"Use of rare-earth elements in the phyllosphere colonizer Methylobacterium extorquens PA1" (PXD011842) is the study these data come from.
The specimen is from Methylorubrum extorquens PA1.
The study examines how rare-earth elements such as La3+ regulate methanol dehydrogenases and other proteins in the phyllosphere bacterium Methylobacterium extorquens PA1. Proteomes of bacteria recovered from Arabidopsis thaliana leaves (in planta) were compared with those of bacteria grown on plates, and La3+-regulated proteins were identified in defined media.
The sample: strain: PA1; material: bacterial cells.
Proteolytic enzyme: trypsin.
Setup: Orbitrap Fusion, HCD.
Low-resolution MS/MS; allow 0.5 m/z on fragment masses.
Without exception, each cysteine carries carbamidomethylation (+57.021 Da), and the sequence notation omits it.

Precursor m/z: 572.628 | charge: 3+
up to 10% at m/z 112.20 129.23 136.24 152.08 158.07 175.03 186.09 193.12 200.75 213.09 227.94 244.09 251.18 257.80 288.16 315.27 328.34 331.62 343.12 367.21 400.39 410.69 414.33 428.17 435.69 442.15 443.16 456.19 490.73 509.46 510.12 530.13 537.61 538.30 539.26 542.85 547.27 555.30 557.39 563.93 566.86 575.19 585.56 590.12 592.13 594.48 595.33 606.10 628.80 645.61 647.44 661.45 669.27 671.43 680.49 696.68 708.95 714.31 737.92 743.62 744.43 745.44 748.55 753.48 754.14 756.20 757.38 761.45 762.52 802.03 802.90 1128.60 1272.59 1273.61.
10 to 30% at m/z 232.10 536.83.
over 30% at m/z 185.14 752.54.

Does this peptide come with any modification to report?
No reportable modification.

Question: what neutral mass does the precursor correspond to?
In daltons, 1714.862, from (m/z − 1.00728) × 3.

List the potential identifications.
#1 LVSGGDDGRVVATAADGR	0.99

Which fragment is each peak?
  752.54 y16^2
  185.14 a2
  232.10 y2
  536.83 y11^2
  213.09 b2
  594.48 y12^2
  802.03 y17^2
  708.95 y15^2
  566.86 p-18^3

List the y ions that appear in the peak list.
y2, y11, y12, y15, y16 and y17.

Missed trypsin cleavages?
Number missed: 1, directly after R9.

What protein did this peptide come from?
WD40 repeat domain-containing protein (KEC54_13135, A0AAX3WLX4), residues 69 to 86; it is shared, with other genes numbering 1.